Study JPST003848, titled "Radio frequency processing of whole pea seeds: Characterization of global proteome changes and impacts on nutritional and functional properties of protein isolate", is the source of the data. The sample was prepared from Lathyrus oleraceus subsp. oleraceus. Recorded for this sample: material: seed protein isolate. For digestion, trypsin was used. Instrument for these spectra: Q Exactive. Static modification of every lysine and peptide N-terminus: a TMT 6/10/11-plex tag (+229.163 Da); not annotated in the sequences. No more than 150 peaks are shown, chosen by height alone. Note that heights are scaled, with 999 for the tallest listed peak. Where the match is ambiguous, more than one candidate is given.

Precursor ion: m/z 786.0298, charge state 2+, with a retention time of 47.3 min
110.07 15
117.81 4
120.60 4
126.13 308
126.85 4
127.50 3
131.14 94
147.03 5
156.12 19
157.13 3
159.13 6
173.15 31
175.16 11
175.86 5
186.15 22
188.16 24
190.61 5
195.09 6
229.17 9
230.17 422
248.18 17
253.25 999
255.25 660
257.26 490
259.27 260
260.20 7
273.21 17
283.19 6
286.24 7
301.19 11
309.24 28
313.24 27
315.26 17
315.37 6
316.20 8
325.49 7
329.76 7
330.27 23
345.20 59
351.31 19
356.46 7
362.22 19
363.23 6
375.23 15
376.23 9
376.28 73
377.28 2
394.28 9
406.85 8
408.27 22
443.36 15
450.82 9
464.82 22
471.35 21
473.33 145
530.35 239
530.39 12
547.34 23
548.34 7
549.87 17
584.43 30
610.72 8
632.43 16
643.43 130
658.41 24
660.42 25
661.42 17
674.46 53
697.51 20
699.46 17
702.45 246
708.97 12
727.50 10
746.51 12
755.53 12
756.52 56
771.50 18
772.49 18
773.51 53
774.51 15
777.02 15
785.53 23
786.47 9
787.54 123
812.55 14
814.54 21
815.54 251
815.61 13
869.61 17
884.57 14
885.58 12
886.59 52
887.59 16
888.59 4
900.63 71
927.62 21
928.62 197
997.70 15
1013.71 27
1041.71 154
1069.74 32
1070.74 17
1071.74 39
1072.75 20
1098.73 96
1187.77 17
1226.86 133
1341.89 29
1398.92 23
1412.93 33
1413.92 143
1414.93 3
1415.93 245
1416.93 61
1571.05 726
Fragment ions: 376.28 (y(1)+), 473.33 (y(2)+), 530.35 (y(3)+), 643.43 (y(4)+), 756.52 (y(5)+), 1226.86 (y(7)+), 345.20 (b(1)+), 702.45 (b(2)+), 815.54 (b(3)+), 928.62 (b(4)+), 464.82 (b(4)++), 1041.71 (b(5)+), 1098.73 (b(6)+), 549.87 (b(6)++), 674.46 (a(2)+), 900.63 (a(4)+), 1013.71 (a(5)+), 1070.74 (a(6)+), 777.02 (p-H2O++), 1571.05 (p+), 584.43 (KII internal), 697.51 (KIIL internal), 230.17 (tag ion), 126.13 (tag reporter), 131.14 (tag reporter), 377.28 (y(1)+ M+1)
Peptide matches:
* DKIILGPK, probability 99%
PTMs: only the fixed ones
Theoretical neutral mass: 1570.0426 Da
Backbone bonds with an ion: 7 of 7
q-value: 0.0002
Measured neutral mass: 1570.045 Da